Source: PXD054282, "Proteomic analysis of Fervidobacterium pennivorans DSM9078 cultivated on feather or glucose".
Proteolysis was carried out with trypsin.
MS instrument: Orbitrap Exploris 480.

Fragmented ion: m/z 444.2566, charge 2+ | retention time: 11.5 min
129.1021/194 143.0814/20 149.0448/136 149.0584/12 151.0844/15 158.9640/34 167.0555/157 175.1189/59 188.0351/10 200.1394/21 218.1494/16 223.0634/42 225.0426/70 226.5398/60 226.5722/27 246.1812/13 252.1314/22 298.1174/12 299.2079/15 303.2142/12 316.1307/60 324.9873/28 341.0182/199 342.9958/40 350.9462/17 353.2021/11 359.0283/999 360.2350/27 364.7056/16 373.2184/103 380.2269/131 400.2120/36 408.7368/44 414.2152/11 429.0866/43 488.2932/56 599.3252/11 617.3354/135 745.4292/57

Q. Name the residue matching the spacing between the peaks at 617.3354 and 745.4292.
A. They sit 128.0938 apart, and that matches lysine (K) (residue mass 128.0950).

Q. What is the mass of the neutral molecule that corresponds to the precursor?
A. The expression (m/z − 1.00728) × 2 evaluates to 886.499 Da.

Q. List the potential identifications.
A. AAKEQGKR (99%)

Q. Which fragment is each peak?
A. 143.0814 -> b2, 175.1189 -> y1, 303.2142 -> y2, 360.2350 -> y3, 364.7056 -> y6-NH3(2+), 373.2184 -> y6(2+), 408.7368 -> y7(2+), 488.2932 -> y4, 599.3252 -> y5-H2O, 617.3354 -> y5, 745.4292 -> y6

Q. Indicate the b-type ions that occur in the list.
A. b2.

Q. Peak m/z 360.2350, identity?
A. m/z 360.2350 is assigned as y3, that is, the last 3 residues (GKR), charge 1+.

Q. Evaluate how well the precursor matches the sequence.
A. Error in ppm: +0.2 (calculated m/z 444.2565).